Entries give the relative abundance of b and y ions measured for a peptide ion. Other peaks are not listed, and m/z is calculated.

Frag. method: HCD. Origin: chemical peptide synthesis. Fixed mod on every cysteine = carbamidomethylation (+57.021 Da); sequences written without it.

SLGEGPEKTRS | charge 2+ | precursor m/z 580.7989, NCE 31
[106.050, 3.0%] (y1)
[201.123, 31.0%] (b2)
[258.145, 21.0%] (b3)
[262.151, 3.0%] (y2)
[359.198, 12.0%] (y6(2+))
[363.199, 13.0%] (y3)
[387.187, 10.0%] (b4)
[387.709, 40.0%] (y7(2+))
[452.230, 14.0%] (y8(2+))
[480.741, 100.0%] (y9(2+))
[491.294, 6.0%] (y4)
[528.278, 12.0%] (b10(2+))
[537.283, 44.0%] (y10(2+))
[620.336, 4.0%] (y5)
[717.389, 27.0%] (y6)
[774.410, 62.0%] (y7)
[903.453, 8.0%] (y8)
[960.474, 66.0%] (y9)

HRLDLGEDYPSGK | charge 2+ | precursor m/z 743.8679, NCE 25
[388.219, 80.0%] (y4)
[522.278, 20.0%] (b4)
[551.282, 80.0%] (y5)
[936.453, 100.0%] (b8)
[1099.517, 60.0%] (b9)

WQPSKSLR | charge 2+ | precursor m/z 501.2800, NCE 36
[175.119, 10.0%] (y1)
[288.203, 1.0%] (y2)
[315.145, 6.0%] (b2)
[344.211, 8.0%] (y6(2+))
[375.235, 6.0%] (y3)
[503.330, 3.0%] (y4)
[590.362, 9.0%] (y5)
[687.415, 100.0%] (y6)
[815.473, 3.0%] (y7)

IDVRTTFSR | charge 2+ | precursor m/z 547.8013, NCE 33
[175.119, 10.0%] (y1)
[229.118, 4.0%] (b2)
[262.151, 1.0%] (y2)
[433.746, 100.0%] (y7(2+))
[491.259, 1.0%] (y8(2+))
[510.267, 1.0%] (y4)
[611.315, 7.0%] (y5)
[686.383, 1.0%] (b6)
[920.484, 1.0%] (b8)

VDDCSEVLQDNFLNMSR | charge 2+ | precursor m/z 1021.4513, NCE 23
[175.119, 13.3%] (y1)
[262.151, 26.7%] (y2)
[393.191, 26.7%] (y3)
[490.160, 13.3%] (b4)
[507.234, 46.7%] (y4)
[620.318, 33.3%] (y5)
[706.235, 40.0%] (b6)
[767.387, 13.3%] (y6)
[805.303, 60.0%] (b7)
[856.890, 13.3%] (y14(2+))
[881.430, 20.0%] (y7)
[914.404, 13.3%] (y15(2+))
[918.387, 40.0%] (b8)
[996.457, 60.0%] (y8)
[1046.446, 26.7%] (b9)
[1124.515, 80.0%] (y9)
[1161.473, 6.7%] (b10)
[1237.599, 100.0%] (y10)
[1336.668, 26.7%] (y11)
[1422.584, 13.3%] (b12)
[1465.710, 13.3%] (y12)
[1535.668, 13.3%] (b13)

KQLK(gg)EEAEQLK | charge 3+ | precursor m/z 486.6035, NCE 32
[147.113, 60.0%] (y1)
[257.161, 15.3%] (b2)
[260.197, 45.9%] (y2)
[306.695, 4.7%] (b4(2+))
[370.245, 75.3%] (b3)
[388.255, 28.2%] (y3)
[435.738, 4.7%] (b6(2+))
[517.298, 44.7%] (y4)
[535.777, 7.1%] (b8(2+))
[544.783, 20.0%] (y8(2+))
[588.335, 100.0%] (y5)
[601.325, 7.1%] (y9(2+))
[612.383, 11.8%] (b4)
[717.378, 57.6%] (y6)
[741.425, 12.9%] (b5)
[846.420, 45.9%] (y7)
[941.505, 3.5%] (b7)
[1070.548, 3.5%] (b8)

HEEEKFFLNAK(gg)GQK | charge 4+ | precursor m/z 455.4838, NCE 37
[147.113, 49.0%] (y1)
[267.109, 80.0%] (b2)
[275.171, 10.0%] (y2)
[323.188, 2.0%] (y5(2+))
[332.193, 100.0%] (y3)
[354.175, 7.0%] (b8(3+))
[396.151, 31.0%] (b3)
[400.682, 33.0%] (b6(2+))
[474.217, 36.0%] (b7(2+))
[525.194, 47.0%] (b4)
[530.759, 10.0%] (b8(2+))
[574.331, 28.0%] (y4)
[583.819, 2.0%] (y9(2+))
[587.780, 3.0%] (b9(2+))
[623.299, 16.0%] (b10(2+))
[653.289, 36.0%] (b5)
[759.411, 10.0%] (y6)
[800.357, 14.0%] (b6)
[872.495, 3.0%] (y7)
[947.426, 7.0%] (b7)
[1060.510, 4.0%] (b8)